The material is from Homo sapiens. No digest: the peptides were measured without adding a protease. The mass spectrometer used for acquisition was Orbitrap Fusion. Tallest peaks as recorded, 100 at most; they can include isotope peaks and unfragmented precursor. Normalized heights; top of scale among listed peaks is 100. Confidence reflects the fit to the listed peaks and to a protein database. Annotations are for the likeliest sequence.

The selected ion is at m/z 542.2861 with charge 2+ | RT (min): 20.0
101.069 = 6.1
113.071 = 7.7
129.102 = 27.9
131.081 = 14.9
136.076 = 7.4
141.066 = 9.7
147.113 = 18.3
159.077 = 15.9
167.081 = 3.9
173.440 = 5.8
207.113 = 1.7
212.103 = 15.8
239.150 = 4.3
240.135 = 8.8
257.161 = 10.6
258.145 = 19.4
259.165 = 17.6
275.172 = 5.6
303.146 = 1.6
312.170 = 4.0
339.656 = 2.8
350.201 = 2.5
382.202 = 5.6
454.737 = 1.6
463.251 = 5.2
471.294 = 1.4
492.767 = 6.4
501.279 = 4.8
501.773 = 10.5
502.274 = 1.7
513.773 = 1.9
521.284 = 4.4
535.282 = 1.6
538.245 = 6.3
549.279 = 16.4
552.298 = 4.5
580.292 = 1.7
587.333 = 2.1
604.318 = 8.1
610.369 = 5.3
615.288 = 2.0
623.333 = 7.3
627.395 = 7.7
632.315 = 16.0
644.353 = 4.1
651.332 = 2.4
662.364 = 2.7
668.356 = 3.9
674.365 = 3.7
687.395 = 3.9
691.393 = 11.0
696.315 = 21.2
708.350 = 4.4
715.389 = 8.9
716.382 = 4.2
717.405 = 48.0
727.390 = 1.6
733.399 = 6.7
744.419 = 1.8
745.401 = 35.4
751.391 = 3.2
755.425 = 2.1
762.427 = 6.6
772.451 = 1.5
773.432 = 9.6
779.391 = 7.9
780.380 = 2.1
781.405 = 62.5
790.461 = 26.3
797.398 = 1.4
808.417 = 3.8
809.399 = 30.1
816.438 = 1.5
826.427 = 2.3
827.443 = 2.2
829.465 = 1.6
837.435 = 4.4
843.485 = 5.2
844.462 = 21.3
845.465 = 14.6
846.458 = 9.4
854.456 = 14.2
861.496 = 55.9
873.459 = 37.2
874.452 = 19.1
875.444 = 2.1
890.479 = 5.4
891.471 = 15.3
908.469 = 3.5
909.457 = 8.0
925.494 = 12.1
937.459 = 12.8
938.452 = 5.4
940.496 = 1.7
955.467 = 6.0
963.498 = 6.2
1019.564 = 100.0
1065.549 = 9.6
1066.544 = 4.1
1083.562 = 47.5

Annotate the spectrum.
147.113 y1 +K, 275.172 y2 +Q, 691.393 y5 +RM[Oxidation]I, 854.456 y6 +Y, 925.494 y7 +A, 463.251 y7²⁺, 513.773 y8²⁺ +T, 159.077 b2 +GT, 549.279 b5 +AYR, 696.315 b6 +M[Oxidation], 809.399 b7 +I, 937.459 b8 +Q, 129.102 y1-H2O, 257.161 y2-H2O, 258.145 y2-NH3, 471.294 y4-CH4SO, 627.395 y5-CH4SO, 674.365 y5-NH3, 790.461 y6-CH4SO, 837.435 y6-NH3, 861.496 y7-CH4SO, 908.469 y7-NH3, 454.737 y7-NH3²⁺, 141.066 b2-H2O, 212.103 b3-H2O, 632.315 b6-CH4SO, 339.656 b6-H2O²⁺, 745.401 b7-CH4SO, 873.459 b8-CH4SO, 131.081 a2, 521.284 a5, 781.405 a7, 909.457 a8, 1083.562 precursor, 538.245 int AYRM[Oxidation], 580.292 int YRM[Oxidation]I, 136.076 immonium Y

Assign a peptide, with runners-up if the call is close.
GTAYRM[Oxidation]IQK 99%

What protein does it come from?
Tetratricopeptide repeat protein 28 (TTC28, Q96AY4), residues 761 to 769.